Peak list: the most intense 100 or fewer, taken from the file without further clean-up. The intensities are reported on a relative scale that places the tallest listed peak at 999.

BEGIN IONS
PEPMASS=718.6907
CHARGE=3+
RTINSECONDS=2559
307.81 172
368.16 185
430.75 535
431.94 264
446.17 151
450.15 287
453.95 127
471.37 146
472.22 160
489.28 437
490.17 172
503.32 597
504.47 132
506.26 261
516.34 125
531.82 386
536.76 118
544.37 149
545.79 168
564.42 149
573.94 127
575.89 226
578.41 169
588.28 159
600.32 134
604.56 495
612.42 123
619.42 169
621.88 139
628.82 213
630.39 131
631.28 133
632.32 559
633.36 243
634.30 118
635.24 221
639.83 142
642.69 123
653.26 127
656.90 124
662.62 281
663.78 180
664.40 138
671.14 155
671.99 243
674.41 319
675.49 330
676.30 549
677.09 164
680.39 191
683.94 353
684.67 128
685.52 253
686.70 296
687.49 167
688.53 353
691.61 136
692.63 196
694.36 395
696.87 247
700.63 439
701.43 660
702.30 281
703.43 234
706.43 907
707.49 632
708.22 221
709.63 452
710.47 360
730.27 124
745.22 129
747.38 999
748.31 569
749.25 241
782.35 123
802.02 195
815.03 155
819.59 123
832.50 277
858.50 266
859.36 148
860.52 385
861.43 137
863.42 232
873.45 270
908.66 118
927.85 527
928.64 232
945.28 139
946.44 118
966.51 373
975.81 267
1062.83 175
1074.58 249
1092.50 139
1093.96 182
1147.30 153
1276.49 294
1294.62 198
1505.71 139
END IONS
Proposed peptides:
* EGIEYRGASESDLDESLKR (99%)
Formula: C89H144N26O36
Calculated mass: 2153.0237 Da
Intensity explained: 23%
Explained peaks:
  430.75 y7(2+)
  503.32 y4
  504.47 y4 M+1
  531.82 y9(2+)
  632.32 y5
  633.36 y5 M+1
  639.83 y11(2+)
  675.49 y12(2+)
  747.38 y6
  782.35 y14(2+)
  860.52 y7
  861.43 y7 M+1
  863.42 y15(2+)
  927.85 y16(2+)
  1092.50 b10
  1276.49 b12-18
  1294.62 b12

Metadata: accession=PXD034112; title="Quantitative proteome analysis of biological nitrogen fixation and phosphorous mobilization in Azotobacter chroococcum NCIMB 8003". Conditions of this sample: organism: Azotobacter chroococcum; strain: NCIMB 8003; material: cells. enzyme=trypsin. The peptide ions were fragmented by CID; the mass spectrometer was Orbitrap Fusion. Fragment masses are of low resolution, good to about 0.5 m/z.